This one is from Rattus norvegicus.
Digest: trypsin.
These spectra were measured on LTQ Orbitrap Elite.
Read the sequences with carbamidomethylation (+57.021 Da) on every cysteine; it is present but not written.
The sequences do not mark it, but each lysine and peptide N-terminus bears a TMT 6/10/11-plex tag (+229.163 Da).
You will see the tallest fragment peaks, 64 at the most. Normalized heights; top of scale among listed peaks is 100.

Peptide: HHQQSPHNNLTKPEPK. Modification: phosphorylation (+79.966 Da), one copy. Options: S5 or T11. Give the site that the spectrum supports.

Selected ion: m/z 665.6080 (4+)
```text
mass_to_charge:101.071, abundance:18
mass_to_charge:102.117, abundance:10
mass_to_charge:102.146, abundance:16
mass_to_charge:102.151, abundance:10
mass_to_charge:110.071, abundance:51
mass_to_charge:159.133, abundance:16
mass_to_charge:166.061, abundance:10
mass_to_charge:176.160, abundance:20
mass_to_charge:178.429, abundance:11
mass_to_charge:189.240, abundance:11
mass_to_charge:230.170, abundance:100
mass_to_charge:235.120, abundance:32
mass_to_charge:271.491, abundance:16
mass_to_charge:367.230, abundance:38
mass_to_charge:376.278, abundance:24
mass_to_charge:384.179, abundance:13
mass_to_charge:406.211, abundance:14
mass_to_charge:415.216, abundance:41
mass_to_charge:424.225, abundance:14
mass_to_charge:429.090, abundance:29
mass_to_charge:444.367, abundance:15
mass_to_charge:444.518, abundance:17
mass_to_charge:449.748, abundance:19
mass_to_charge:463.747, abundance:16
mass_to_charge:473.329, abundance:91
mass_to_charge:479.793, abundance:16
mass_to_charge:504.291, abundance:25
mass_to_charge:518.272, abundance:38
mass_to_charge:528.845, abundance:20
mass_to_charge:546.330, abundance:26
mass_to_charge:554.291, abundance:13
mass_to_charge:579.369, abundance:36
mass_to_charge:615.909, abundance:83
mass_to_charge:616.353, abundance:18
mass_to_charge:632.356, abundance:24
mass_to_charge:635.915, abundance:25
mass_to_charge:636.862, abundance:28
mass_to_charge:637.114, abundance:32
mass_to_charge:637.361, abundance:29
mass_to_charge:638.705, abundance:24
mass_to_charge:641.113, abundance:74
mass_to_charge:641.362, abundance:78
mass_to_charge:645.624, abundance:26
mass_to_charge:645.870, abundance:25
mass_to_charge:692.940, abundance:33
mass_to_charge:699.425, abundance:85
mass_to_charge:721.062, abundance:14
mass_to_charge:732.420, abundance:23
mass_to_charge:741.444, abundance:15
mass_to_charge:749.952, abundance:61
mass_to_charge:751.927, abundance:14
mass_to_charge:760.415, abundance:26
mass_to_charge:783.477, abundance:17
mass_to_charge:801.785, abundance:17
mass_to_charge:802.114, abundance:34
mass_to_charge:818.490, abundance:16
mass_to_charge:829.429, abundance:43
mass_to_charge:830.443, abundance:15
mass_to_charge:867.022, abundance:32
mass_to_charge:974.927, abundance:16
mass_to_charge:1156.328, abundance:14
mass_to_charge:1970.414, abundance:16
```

The ions y6++ at 579.369, y8++ at 692.940 and y9++ at 749.952 fit S5 and not T11. The site of modification is S5; the peptide is HHQQS(+79.97)PHNNLTKPEPK.

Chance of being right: 99%
Assigned peaks: 230.170 is intact tag, 473.329 is y2, 699.425 is y4, 641.362 is precursor-H3PO4++++ 13C, 641.113 is precursor-H3PO4++++, 749.952 is y9++, 110.071 is immonium H, 829.429 is b5-H3PO4, 415.216 is b5-H3PO4++, 367.230 is b1, 579.369 is y6++, 692.940 is y8++, 867.022 is y11++, 235.120 is PH internal, 760.415 is b4, 635.915 is y7++, 504.291 is b2, 376.278 is y1, 632.356 is b3, 528.845 is y5++, 101.071 is immonium Q, 463.747 is b6-H3PO4++, 818.490 is y10++, 741.444 is y9-NH3++